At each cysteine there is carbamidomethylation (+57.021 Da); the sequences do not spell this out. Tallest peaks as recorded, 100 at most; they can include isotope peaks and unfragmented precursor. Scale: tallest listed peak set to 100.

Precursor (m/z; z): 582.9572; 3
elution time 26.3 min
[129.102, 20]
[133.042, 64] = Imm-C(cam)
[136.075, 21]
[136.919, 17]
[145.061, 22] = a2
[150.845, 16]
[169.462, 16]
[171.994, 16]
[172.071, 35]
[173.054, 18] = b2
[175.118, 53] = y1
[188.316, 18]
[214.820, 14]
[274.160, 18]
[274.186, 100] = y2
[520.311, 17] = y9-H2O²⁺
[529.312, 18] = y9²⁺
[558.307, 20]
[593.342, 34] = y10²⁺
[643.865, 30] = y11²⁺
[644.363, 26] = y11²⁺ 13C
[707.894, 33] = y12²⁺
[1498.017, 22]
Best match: DGCQTQQGRTVLEVR
Assignment confidence: 99%
Not ruled out: nothing close
Mods: only the fixed ones | Precursor error: +1.1 ppm | Bonds covered: 7 of 14 | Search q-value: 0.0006 | Measured neutral mass: 1745.850 Da

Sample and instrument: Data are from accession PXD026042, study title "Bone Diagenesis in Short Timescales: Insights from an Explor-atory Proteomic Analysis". Material from Rattus rattus was analysed. Exploratory bottom-up proteomics of rat limb bones to see how post-mortem conditions affect bone protein decay over short forensic timescales. Whole carcasses and excised fleshed limbs were exposed on a plastic surface, and defleshed bones were buried in soil. Samples were retrieved at intervals over 28 weeks, with 0-week controls. Sample details: material: limb bone; extract: acid-insoluble guanidine hydrochloride extract. The sample was digested using trypsin. Spectra were acquired on Q Exactive HF.